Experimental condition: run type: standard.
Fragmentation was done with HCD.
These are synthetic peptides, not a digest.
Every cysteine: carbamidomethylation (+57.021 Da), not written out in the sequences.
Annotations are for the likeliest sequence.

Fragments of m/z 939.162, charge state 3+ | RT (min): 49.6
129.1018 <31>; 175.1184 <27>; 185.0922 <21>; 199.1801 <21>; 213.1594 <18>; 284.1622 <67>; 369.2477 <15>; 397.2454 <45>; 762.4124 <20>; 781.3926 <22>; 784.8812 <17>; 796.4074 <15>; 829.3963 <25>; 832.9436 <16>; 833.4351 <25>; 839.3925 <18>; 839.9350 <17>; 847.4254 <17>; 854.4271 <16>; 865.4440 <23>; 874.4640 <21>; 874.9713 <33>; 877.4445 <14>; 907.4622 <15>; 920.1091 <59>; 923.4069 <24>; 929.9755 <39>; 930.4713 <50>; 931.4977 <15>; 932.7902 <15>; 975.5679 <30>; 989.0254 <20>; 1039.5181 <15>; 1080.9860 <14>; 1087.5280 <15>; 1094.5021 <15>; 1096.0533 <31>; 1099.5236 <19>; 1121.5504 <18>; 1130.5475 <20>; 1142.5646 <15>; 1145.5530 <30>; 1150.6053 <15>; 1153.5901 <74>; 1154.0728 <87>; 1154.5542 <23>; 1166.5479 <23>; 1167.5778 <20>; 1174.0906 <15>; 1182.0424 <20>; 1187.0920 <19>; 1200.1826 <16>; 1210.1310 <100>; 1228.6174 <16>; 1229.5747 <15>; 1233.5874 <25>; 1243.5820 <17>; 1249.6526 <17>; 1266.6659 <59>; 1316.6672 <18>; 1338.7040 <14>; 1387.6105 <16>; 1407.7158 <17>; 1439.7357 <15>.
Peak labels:
y9	975.5679
y15++	874.9713
y16++ +I	931.4977
y19++ +NTN	1096.0533
y20++ +D	1153.5901
y21++ +I	1210.1310
b2 +SP	185.0922
b3 +V	284.1622
b4 +I	397.2454
b12	1266.6659
y1-H2O	129.1018
b12-NH3	1249.6526
Top candidate: SPVIIDNTNIQAWEMKPYVEVAIGK
Probability: 90%
Modifications: none | Calculated monoisotopic mass: 2814.4626 Da | Precursor neutral mass: 2814.464 Da | Order taken from the database: S1-P2, N7-N9, Q11-A12, W13-K16, P17-K25